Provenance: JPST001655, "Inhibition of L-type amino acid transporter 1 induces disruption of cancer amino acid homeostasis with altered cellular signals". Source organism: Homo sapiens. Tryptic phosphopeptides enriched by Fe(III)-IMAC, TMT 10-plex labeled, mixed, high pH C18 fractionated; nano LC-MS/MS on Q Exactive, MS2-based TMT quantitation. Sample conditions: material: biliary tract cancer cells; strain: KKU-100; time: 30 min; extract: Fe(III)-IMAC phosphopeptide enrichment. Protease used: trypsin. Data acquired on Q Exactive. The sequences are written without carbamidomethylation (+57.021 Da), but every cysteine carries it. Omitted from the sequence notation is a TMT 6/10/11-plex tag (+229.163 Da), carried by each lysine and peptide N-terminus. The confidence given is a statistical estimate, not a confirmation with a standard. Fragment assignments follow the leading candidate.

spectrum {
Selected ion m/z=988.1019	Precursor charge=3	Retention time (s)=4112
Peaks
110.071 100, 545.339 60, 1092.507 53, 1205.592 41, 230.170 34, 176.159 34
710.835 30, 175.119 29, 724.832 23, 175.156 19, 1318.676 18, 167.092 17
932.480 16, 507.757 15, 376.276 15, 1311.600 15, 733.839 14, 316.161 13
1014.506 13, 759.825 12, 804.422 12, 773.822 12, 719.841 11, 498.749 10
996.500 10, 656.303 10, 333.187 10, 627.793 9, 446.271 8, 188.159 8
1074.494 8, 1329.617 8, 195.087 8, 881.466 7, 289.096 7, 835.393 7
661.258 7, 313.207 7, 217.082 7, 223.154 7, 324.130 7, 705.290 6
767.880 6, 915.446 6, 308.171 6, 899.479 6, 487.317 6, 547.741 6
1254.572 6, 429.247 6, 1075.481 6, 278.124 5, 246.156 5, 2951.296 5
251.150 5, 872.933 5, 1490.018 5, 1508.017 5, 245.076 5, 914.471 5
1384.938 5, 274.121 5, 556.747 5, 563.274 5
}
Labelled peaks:
m/z 175.119: y1 +R
m/z 246.156: y2 +A
m/z 333.187: y3 +S
m/z 446.271: y4 +L
m/z 545.339: y5 +V
m/z 804.422: y8 +SGD
m/z 932.480: y9 +Q
m/z 1092.507: y10 +C
m/z 1205.592: y11 +I
m/z 1318.676: y12 +L
m/z 316.161: y3-NH3
m/z 429.247: y4-NH3
m/z 914.471: y9-H2O
m/z 915.446: y9-NH3
m/z 1074.494: y10-H2O
m/z 1075.481: y10-NH3
m/z 547.741: b7-H3PO4(2+)
m/z 705.290: b10-H3PO4(2+)
m/z 773.822: b11-H3PO4(2+)
m/z 167.092: int GH-CO
m/z 195.087: int GH
m/z 217.082: int ED-CO
m/z 223.154: int HL-CO
m/z 245.076: int ED
m/z 251.150: int HL
m/z 274.121: int IC
m/z 289.096: int CQ
m/z 308.171: int GHL
m/z 324.130: int EGH
m/z 110.071: H immonium
m/z 230.170: cleaved tag
Sequence: T(+79.97)RS(+79.97)VEDDEEGHLICQSGDVLSAR, confident, 99%
Modifications: phosphorylation on T1 and phosphorylation on S3; Elemental formula: C111[13C]4H191N34[15N]O50P2S; Share of listed intensity explained: 60%; Backbone bonds with an ion: 10 of 22; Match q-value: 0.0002; From protein: Dual specificity protein kinase CLK1 (CLK1, P49759); Protein positions: 138-160; Species: Homo sapiens; Precursor neutral mass: 2961.284 Da; Residues the ladder does not order: T1-H11, S16-D18